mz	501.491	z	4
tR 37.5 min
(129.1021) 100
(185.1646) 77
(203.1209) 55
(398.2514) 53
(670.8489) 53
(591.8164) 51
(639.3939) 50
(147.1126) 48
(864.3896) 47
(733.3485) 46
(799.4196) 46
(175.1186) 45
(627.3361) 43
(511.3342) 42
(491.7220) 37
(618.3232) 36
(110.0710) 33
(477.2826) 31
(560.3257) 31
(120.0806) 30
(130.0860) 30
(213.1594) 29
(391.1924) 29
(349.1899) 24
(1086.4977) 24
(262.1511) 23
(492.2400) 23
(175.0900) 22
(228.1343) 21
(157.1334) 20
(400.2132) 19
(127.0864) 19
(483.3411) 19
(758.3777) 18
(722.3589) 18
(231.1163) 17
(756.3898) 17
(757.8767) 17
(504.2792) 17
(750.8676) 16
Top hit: MVQSGGCSANDFREVFKK, 90%
Modified residues: none
Elemental formula: C85H135N25O27S2
Theoretical neutral mass: 2001.9401 Da
Intensity explained: 37%
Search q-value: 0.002
Observed mass: 2001.935 Da
Assignments: imm(F) 120.0806; y1-H2O+ 129.1021; y1-NH3+ 130.0860; y1+ 147.1126; a2+ 203.1209; b2+ 231.1163; y7++ 477.2826; int EVFK 504.2792; y9++ 591.8164; y10++ 627.3361; y11++ 670.8489; y12++ 722.3589; y13++ 750.8676

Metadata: Species in the dataset: Homo sapiens and Mus musculus. Sample conditions: strain: C57BL/6; material: cerebellum; genotype: wild type; extract: whole tissue lysate (8 M urea); method: Orbitrap Exploris 480. Proteolysis: trypsin. Fragmentation type: HCD.